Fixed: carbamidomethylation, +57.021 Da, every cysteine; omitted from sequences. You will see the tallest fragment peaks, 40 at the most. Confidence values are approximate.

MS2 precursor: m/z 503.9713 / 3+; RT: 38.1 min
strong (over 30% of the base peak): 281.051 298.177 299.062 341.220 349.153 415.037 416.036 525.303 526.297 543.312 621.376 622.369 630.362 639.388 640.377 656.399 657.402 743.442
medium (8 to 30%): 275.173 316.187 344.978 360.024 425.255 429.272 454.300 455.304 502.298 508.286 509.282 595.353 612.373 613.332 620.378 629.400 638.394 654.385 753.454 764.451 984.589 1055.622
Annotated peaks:
- y2, 275.173
- y4, 502.298
- y5-NH3, 613.332
- y5, 630.362
- b7, 654.385
- y6, 743.442
- y9, 984.589
- y10, 1055.622
Proposed peptide: DLLLAGALLQQVQK (0.90)
PTMs: none; Monoisotopic mass: 1508.8926 Da; Matched intensity: 14%; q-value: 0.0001; Protein: OB-fold nucleic acid binding domain protein (MXAN_2808, Q1D8J8); Position in protein: 232-245; Precursor neutral mass: 1508.892 Da; Order not shown by the fragments: D1-L4, G6-A7, Q11-V12, Q13-K14

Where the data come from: Taxonomy: Myxococcus xanthus DK 1622. Digestion protease: trypsin. MS2 spectra: HCD, acquired on Orbitrap Exploris 480.